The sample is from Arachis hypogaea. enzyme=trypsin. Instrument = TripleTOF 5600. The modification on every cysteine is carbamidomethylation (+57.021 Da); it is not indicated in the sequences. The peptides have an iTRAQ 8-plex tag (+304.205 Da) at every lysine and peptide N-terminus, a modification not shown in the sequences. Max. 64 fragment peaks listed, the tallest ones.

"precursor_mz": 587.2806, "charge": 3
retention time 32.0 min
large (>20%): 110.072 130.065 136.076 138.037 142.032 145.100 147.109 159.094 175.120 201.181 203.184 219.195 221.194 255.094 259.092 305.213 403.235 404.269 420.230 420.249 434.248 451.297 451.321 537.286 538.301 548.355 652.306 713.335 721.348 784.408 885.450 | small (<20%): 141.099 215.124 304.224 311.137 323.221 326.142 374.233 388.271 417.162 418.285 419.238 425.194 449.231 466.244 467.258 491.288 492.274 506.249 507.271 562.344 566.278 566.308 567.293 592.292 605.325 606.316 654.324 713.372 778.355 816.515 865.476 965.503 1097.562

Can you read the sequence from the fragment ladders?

Precursor m/z 587.2806, charge 3+, neutral mass 1758.820 Da.

y ions read from the C-terminal end; the starting point is water plus a proton (19.018):
y1 175.120: +156.102 = R
y3 403.235: +228.115 = a gap that fits D + L/I, or E + V (order open)
y4 566.308: +163.073 = Y
y5 713.372: +147.064 = F
y6 784.408: +71.036 = A
y7 885.450: +101.042 = T
Remaining mass between the last y ion and MH+: 874.38 = an unassigned stretch

With a proton (1.007) as the starting point, the b ladder from the N-terminus reads:
b1 420.230: +419.223 = a mass that would fit D, after taking off the terminal +304.21
b2 606.316: +186.086 = W
b3 721.348: +115.032 = D
b4 778.355: +57.007 = G

Given the precursor mass, the b ion at 778.355 and the y ion at 885.450 break bonds that are 97.03 apart: P

These singly charged ions give only part of the sequence: {419.223}WDGPTAFY{228.115}R.

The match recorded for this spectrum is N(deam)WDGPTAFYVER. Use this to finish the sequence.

Gap 419.223 -> (itraq8)-N(deam) (419.232)
Gap 228.115 -> VE (228.111)
Peptide mass: 1758.852 Da (calculated).

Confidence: 99%
Marked peaks: Imm-Y at 136.08, Imm-W at 159.09, y1+ at 175.12, cleaved tag at 305.21, y3+ at 403.24, b1+ at 420.23, y4+ at 566.31, b2+ at 606.32, y5+ at 713.37, b3+ at 721.35, b4+ at 778.36, y6+ at 784.41, y7+ at 885.45, y8-NH3+ at 965.50